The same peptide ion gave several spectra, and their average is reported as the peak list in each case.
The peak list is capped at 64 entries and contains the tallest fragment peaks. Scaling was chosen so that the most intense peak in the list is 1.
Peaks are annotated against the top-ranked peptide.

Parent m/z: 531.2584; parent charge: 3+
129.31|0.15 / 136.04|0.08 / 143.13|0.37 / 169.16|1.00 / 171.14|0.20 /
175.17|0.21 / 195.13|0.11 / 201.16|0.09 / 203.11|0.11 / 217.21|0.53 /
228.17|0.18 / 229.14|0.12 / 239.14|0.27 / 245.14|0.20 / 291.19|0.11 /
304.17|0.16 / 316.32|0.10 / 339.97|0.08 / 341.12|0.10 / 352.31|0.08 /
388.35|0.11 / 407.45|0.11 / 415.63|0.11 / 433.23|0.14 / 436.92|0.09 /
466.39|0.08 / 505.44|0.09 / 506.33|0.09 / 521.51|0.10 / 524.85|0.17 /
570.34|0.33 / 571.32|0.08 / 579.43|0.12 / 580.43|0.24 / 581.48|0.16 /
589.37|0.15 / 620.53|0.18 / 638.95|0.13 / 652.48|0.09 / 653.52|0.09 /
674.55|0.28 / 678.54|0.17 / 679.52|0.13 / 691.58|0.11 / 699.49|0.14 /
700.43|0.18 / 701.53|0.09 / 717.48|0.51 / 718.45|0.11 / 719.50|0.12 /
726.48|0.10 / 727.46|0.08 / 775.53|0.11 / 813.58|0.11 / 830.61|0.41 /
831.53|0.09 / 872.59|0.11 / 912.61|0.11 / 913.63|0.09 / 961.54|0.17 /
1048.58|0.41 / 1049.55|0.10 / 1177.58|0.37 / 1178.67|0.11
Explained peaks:
ion	m/z
y1	175.17
a2	217.21
b2	245.14
y2	304.17
b3 or b6++	316.32
y3	433.23
y8++	524.85
y4	570.34
y4 M+1	571.32
b10++ or y9-H2O++	580.43
y9++	589.37
y10++	638.95
y11++	674.55
b12-H2O++ or y5-NH3	700.43
y5	717.48
y5 M+1	718.45
y6	830.61
y6 M+1	831.53
y7	961.54
y8	1048.58
y8 M+1	1049.55
y9	1177.58
y9 M+1	1178.67
Best candidate: LMAVESMLFHEER
Est. probability: 99%
Modified residues: none; Molecular formula: C69H110N18O21S2; Share of listed intensity explained: 46%; Order not fixed by the main ion series: L1-M2

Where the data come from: Material from Zea mays was analysed. Fragmentation by HCD. Fragments were measured at unit resolution, so match them within 0.5 m/z.